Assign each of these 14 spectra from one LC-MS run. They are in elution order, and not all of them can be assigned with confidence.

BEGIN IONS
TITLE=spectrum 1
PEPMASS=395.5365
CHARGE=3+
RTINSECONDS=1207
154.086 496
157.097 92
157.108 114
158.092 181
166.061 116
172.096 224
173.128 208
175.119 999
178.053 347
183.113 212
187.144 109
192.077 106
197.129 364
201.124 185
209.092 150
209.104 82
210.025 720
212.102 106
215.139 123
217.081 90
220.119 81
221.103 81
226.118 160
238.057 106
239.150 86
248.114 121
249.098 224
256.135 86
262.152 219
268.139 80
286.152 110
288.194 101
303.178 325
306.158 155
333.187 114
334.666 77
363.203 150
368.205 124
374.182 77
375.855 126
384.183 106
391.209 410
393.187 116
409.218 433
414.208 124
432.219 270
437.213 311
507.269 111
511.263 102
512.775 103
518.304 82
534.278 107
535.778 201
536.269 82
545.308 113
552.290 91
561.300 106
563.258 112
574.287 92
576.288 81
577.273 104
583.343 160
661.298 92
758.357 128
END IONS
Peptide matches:
#1 NGVRPS(fo)HFSR (0.85)
Assignments:
* 157.108 = y1-18
* 158.092 = y1-17
* 175.119 = y1
* 262.152 = y2
* 391.209 = y3-18
* 409.218 = y3
* 507.269 = y8^2
* 535.778 = y9^2
* 661.298 = y5
* 758.357 = y6

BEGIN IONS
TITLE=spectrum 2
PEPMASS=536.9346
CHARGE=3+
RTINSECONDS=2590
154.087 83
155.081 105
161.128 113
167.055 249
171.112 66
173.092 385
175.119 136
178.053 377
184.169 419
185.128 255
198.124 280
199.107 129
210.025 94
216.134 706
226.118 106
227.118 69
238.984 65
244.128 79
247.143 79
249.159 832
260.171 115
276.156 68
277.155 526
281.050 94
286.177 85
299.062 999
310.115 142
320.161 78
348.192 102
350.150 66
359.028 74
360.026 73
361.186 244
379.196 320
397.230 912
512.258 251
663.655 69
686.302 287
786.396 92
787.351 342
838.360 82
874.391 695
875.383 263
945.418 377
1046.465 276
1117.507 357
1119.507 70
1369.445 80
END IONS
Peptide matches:
#1 SKYLATASTM(cam)DHAR (0.50)
#2 SKYLATASTMD(cam)HAR (0.10)
#3 SKYLATASTMDH(cam)AR (0.10)
Assignments (top candidate):
* 175.119 = y1
* 198.124 = b2-18
* 199.107 = b2-17
* 216.134 = b2
* 226.118 = int ATA-18
* 244.128 = int ATA
* 286.177 = int LAT
* 348.192 = int YLA
* 361.186 = b3-18
* 379.196 = b3
* 686.302 = y5
* 787.351 = y6
* 874.391 = y7
* 945.418 = y8
* 1046.465 = y9
* 1117.507 = y10

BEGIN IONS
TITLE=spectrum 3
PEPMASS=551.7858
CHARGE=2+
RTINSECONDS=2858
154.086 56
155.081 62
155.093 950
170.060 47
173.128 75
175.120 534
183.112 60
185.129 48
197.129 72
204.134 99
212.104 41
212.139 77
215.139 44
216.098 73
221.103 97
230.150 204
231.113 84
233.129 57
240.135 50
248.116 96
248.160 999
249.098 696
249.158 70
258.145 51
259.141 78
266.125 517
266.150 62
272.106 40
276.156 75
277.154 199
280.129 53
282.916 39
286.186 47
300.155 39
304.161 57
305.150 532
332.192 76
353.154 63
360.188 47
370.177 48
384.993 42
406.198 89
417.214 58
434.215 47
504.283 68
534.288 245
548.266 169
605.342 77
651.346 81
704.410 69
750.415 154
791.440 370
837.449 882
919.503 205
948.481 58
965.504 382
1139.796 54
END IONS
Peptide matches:
#1 HQSVFTVT(fo)R (0.45)
#2 HQSVFT(fo)VTR (0.40)
Assignments (top candidate):
* 175.120 = y1
* 248.116 = b2-18
* 249.098 = b2-17
* 266.125 = b2
* 300.155 = b5^2
* 304.161 = y2
* 353.154 = b3
* 434.215 = b4-18
* 504.283 = y4
* 651.346 = y5
* 750.415 = y6
* 837.449 = y7
* 948.481 = y8-17
* 965.504 = y8

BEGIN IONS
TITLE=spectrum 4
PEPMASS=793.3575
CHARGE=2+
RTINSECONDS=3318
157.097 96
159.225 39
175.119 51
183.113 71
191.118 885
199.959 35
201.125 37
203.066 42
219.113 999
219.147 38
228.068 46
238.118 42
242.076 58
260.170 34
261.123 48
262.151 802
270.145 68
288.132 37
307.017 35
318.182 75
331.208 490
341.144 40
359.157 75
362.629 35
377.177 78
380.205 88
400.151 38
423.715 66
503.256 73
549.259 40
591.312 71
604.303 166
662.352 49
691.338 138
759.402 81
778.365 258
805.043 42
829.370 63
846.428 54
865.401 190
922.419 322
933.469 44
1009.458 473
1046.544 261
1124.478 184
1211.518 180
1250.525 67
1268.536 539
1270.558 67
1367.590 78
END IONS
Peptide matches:
#1 AFVGSDSGSSSTGDAAR(me) (0.55)
#2 AFVGSDSGSSSTGD(me)AAR (0.05)
Assignments (top candidate):
* 157.097 = int VG
* 191.118 = a2
* 203.066 = int SD
* 219.113 = b2
* 260.170 = y2
* 318.182 = b3
* 331.208 = y3
* 359.157 = int VGSD
* 503.256 = y5
* 604.303 = y6
* 691.338 = y7
* 778.365 = y8
* 865.401 = y9
* 922.419 = y10
* 1009.458 = y11
* 1124.478 = y12
* 1211.518 = y13
* 1250.525 = y14-18
* 1268.536 = y14
* 1367.590 = y15

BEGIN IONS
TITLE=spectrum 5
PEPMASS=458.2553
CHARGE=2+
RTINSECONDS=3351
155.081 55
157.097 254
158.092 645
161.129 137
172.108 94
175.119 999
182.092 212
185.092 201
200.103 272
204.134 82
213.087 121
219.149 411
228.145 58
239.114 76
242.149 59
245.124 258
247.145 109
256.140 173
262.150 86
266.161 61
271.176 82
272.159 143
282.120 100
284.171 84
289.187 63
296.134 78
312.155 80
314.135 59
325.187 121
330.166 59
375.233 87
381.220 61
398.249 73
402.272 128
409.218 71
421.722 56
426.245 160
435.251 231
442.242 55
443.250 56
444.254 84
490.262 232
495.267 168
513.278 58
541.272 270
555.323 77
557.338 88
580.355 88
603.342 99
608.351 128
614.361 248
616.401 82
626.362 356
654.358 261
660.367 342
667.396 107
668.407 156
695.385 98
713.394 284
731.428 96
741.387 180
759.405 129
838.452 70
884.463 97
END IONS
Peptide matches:
#1 (fo)-ARGLDLSR (0.90)
Assignments:
* 158.092 = y1-17
* 175.119 = y1
* 228.145 = a2
* 239.114 = b2-17
* 245.124 = y2-17
* 256.140 = b2
* 262.150 = y2
* 296.134 = b3-17
* 375.233 = y3
* 398.249 = a4
* 409.218 = b4-17
* 426.245 = b4
* 442.242 = int RGLD
* 490.262 = y4
* 513.278 = a5
* 541.272 = b5
* 603.342 = y5
* 626.362 = a6
* 654.358 = b6
* 660.367 = y6
* 713.394 = a7
* 741.387 = b7

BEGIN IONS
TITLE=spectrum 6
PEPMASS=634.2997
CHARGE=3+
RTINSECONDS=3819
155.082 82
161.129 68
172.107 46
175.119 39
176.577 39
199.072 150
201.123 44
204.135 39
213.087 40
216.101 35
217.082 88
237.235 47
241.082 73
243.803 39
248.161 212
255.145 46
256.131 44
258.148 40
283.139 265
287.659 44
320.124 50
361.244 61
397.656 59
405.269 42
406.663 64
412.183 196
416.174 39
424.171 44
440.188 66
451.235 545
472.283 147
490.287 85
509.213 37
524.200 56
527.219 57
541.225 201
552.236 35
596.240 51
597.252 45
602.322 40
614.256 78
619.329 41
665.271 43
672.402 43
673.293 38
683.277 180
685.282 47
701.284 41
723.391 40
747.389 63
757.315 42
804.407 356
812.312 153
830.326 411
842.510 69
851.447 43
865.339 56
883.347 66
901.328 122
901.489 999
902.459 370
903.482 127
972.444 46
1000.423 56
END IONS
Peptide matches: no peptide assigned

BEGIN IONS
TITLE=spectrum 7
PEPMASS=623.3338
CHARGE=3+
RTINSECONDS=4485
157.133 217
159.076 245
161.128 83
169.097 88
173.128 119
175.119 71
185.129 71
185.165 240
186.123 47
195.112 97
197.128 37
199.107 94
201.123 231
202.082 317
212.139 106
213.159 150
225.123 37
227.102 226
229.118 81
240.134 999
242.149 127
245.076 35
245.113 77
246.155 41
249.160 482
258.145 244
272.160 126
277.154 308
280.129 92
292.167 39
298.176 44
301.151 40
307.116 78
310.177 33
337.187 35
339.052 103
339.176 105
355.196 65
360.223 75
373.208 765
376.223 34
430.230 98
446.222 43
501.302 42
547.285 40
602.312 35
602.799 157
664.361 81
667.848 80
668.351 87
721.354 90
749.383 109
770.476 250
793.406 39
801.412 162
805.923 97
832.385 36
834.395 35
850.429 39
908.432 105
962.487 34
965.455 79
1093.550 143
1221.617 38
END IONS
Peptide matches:
#1 GTVLYLQKD(cam)EYKPEK (0.40)
#2 GTVLYLQK(cam)DEYKPEK (0.20)
#3 GTVLYLQKDE(cam)YKPEK (0.15)
Assignments (top candidate):
* 159.076 = b2
* 173.128 = int TV-28
* 185.165 = int VL-28
* 199.107 = int PE-28
* 201.123 = int TV
* 213.159 = int VL
* 227.102 = int PE
* 240.134 = b3-18
* 242.149 = y4-18^2
* 249.160 = int LY-28
* 258.145 = b3
* 277.154 = int LY
* 292.167 = int YK
* 301.151 = int KD(cam)
* 355.196 = y3-18
* 373.208 = y3
* 376.223 = int VLY
* 501.302 = y4
* 547.285 = y8^2
* 602.799 = y9-17^2
* 664.361 = y5
* 667.848 = y10^2
* 668.351 = y10^2+i
* 749.383 = y11^2
* 793.406 = y6
* 805.923 = y12^2
* 965.455 = y7
* 1093.550 = y8
* 1221.617 = y9

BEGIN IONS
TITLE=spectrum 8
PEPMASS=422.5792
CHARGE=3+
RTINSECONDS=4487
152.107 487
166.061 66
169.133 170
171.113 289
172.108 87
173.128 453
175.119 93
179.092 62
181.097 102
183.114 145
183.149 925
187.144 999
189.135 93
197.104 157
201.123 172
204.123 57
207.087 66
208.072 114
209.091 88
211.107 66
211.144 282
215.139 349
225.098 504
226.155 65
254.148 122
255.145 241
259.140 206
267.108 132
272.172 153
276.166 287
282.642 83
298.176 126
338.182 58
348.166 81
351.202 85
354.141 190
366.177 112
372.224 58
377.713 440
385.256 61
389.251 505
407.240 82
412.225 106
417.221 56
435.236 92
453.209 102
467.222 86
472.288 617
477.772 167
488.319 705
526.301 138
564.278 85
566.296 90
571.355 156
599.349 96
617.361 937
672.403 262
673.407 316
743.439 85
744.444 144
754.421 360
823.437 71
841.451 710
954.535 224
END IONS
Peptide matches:
#1 LTPLSHEVISR(me) (0.90)
Assignments:
* 172.108 = y1-17
* 173.128 = int LS-28
* 183.114 = int LS-18
* 183.149 = int PL-28
* 187.144 = a2
* 189.135 = y1
* 197.104 = int SH-28
* 201.123 = int LS
* 207.087 = int SH-18
* 211.144 = int PL
* 215.139 = b2
* 225.098 = int SH
* 259.140 = y2-17
* 267.108 = int HE
* 276.166 = y2
* 298.176 = int PLS
* 338.182 = int LSH
* 348.166 = int HEV-18
* 351.202 = y9^3
* 354.141 = int SHE
* 366.177 = int HEV
* 372.224 = y3-17
* 377.713 = y6^2
* 389.251 = y3
* 412.225 = y7-18^2
* 435.236 = int PLSH
* 453.209 = int SHEV
* 467.222 = int LSHE
* 477.772 = y8^2
* 488.319 = y4
* 526.301 = y9^2
* 564.278 = int PLSHE
* 599.349 = y5-18
* 617.361 = y5
* 754.421 = y6
* 823.437 = y7-18
* 841.451 = y7
* 954.535 = y8

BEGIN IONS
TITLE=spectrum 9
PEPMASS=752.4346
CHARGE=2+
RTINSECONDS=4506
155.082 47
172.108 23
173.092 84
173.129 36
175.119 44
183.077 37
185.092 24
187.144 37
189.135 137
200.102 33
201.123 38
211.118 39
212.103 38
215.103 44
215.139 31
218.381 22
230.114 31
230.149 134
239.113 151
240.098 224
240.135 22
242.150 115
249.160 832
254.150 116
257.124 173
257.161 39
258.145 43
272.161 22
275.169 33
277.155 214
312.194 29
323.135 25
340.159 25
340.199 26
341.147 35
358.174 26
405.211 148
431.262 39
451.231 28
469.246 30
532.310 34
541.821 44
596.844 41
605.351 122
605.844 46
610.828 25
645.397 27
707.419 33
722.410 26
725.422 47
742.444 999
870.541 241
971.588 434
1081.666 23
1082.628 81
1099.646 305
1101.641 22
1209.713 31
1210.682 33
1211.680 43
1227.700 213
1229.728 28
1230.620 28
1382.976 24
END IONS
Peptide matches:
#1 YIQQTKPLTLER(me) (0.75)
#2 YIQQTKPLTLE(me)R (0.15)
Assignments (top candidate):
* 172.108 = y1-17
* 187.144 = int LT-28
* 189.135 = y1
* 212.103 = int QT-18
* 215.139 = int LT
* 230.114 = int QT
* 230.149 = int TK
* 242.150 = int IQ
* 249.160 = a2
* 257.124 = int QQ
* 277.155 = b2
* 312.194 = int PLT
* 340.159 = int QQT-18
* 358.174 = int QQT
* 405.211 = b3
* 431.262 = y3
* 532.310 = y4
* 541.821 = y9-17^2
* 605.351 = y10-18^2
* 605.844 = y10-17^2
* 645.397 = y5
* 725.422 = y6-17
* 742.444 = y6
* 870.541 = y7
* 971.588 = y8
* 1082.628 = y9-17
* 1099.646 = y9
* 1210.682 = y10-17
* 1211.680 = y10-17+i
* 1227.700 = y10

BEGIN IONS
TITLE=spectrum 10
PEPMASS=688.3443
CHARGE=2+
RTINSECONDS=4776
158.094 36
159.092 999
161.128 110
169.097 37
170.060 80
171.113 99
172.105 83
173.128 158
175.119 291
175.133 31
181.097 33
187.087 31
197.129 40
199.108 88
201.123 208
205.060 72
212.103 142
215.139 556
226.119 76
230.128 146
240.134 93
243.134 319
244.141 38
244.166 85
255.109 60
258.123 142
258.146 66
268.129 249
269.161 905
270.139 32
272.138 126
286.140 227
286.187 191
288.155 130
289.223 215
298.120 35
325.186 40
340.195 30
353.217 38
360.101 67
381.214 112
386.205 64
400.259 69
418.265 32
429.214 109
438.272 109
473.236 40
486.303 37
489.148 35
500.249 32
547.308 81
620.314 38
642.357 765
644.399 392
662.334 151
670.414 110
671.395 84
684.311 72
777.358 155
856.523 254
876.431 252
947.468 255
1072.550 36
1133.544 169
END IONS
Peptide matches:
#1 LEWAVDDEEKK(me) (0.70)
#2 LEWAVDDEEK(me)K (0.20)
Assignments (top candidate):
* 159.092 = imm W
* 161.128 = y1
* 215.139 = a2
* 243.134 = b2
* 286.140 = int AVD
* 289.223 = y2
* 360.101 = int DDE
* 400.259 = y3-18
* 418.265 = y3
* 429.214 = b3
* 489.148 = int DDEE
* 500.249 = b4
* 547.308 = y4
* 662.334 = y5
* 777.358 = y6
* 876.431 = y7
* 947.468 = y8
* 1133.544 = y9

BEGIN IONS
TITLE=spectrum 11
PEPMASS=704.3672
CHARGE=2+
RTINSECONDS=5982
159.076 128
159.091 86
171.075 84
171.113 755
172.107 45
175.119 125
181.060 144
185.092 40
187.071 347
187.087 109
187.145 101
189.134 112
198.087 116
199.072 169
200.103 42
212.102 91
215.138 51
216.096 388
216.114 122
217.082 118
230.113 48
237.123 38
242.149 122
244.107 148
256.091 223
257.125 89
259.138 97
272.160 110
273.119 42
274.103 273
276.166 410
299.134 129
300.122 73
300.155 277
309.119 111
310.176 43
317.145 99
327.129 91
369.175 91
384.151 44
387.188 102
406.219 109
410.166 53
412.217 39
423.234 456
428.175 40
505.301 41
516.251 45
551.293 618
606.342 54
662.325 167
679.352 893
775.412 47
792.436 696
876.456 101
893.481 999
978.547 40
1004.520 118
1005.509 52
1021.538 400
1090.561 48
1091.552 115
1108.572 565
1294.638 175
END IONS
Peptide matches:
#1 LGESQTLQQFSR(me) (0.90)
Assignments:
* 159.076 = int GE-28
* 171.113 = b2
* 172.107 = y1-17
* 187.071 = int GE
* 187.145 = int TL-28
* 189.134 = y1
* 198.087 = int SQ-18
* 199.072 = int ES-18
* 212.102 = int QT-18
* 215.138 = int TL
* 216.096 = int SQ
* 217.082 = int ES
* 230.113 = int QT
* 242.149 = int LQ
* 256.091 = int GES-18
* 257.125 = int QQ
* 259.138 = y2-17
* 272.160 = a3
* 274.103 = int GES
* 276.166 = y2
* 299.134 = int SQT-18
* 300.155 = b3
* 317.145 = int SQT
* 369.175 = b4-18
* 387.188 = b4
* 423.234 = y3
* 551.293 = y4
* 662.325 = y5-17
* 679.352 = y5
* 775.412 = y6-17
* 792.436 = y6
* 876.456 = y7-17
* 893.481 = y7
* 1004.520 = y8-17
* 1021.538 = y8
* 1090.561 = y9-18
* 1091.552 = y9-17
* 1108.572 = y9
* 1294.638 = y11

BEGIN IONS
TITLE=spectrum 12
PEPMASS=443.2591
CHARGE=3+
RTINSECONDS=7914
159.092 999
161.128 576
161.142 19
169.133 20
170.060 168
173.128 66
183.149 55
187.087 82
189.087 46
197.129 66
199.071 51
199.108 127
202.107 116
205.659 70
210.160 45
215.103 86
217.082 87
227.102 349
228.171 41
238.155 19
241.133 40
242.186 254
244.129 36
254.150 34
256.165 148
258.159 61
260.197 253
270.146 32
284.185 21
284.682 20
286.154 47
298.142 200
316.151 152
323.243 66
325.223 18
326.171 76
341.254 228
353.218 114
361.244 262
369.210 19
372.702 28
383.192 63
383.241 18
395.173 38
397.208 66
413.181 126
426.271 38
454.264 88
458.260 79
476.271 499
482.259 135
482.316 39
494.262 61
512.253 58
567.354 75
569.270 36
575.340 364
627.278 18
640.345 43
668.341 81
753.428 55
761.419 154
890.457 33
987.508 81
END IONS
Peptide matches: no reliable match

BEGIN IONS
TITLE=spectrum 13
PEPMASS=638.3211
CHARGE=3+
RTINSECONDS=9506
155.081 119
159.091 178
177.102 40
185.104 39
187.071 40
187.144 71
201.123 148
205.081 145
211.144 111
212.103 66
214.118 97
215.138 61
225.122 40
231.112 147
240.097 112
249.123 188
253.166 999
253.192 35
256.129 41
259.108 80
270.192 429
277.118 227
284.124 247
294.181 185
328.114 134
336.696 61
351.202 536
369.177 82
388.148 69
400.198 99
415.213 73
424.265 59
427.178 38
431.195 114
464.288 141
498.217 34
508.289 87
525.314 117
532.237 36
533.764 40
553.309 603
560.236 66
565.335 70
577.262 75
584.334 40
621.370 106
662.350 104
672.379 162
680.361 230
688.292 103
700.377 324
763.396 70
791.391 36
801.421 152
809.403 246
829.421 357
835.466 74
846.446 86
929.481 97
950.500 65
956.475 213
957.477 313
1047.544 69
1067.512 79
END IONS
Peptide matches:
#1 IRPGEFEQFES(fo)TIGFK (0.90)
Assignments:
* 155.081 = int PG
* 187.071 = int GE
* 187.144 = int TI-28
* 215.138 = int TI
* 249.123 = int EF-28
* 253.166 = b2-17
* 259.108 = int EF-18
* 270.192 = b2
* 277.118 = int EF
* 284.124 = int PGE
* 294.181 = y2
* 351.202 = y3
* 415.213 = b7^2
* 424.265 = b4
* 431.195 = int PGEF
* 464.288 = y4
* 525.314 = a5
* 533.764 = y9-18^2
* 553.309 = b5
* 560.236 = int PGEFE
* 565.335 = y5
* 662.350 = y6-18
* 672.379 = a6
* 680.361 = y6
* 688.292 = int PGEFEQ
* 700.377 = b6
* 791.391 = y7-18
* 801.421 = a7
* 809.403 = y7
* 829.421 = b7
* 929.481 = a8
* 956.475 = y8
* 957.477 = b8
* 1067.512 = y9-17

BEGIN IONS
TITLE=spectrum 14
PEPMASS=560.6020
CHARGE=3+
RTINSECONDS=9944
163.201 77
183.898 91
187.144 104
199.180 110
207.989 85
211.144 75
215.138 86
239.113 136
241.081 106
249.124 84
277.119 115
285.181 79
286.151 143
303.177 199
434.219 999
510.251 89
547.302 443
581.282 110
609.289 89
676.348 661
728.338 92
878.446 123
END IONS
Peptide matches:
#1 TPLSEAEFEEIMNR(me) (0.40)
Assignments:
* 211.144 = int PL
* 249.124 = int EF-28
* 277.119 = int EF
* 286.151 = y2-17
* 303.177 = y2
* 434.219 = y3
* 510.251 = b5-18
* 547.302 = y4
* 581.282 = b6-18
* 676.348 = y5
* 728.338 = b7

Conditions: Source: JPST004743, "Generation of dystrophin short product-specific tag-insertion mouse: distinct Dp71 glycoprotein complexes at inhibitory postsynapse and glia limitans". Biological source: Mus musculus. Anti-HA immunoprecipitation of Dp71 complexes from adult mouse brain tissue; LC-MS/MS on a Q Exactive. The digesting enzyme was trypsin. For these measurements the instrument was Q Exactive and fragmentation was done by HCD.